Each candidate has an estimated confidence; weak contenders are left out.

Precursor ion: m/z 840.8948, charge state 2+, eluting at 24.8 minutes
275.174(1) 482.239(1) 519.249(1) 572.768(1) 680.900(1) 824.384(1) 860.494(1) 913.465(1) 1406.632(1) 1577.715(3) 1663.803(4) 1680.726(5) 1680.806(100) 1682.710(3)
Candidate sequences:
1. RDNAQEFTSLEDQK (0.60)
2. something unlisted (0.40)
Ion assignments:
275.174(1) [y2+] 482.239(1) [?] 519.249(1) [y4+] 572.768(1) [b10-H2O++] 680.900(1) [?] 824.384(1) [?] 860.494(1) [?] 913.465(1) [?] 1406.632(1) [b12+] 1577.715(3) [?] 1663.803(4) [?] 1680.726(5) [?] 1680.806(100) [?] 1682.710(3) [?]

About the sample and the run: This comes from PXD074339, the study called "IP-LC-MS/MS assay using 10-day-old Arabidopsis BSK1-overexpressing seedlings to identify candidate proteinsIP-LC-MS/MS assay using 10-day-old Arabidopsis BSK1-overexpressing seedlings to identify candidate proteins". The sample material stems from Arabidopsis thaliana. Conditions of this sample: material: seedlings; time: 10 days; extract: anti-GFP immunoprecipitation. The proteins underwent trypsin digestion. Instrument: timsTOF Pro (fragmentation by CID).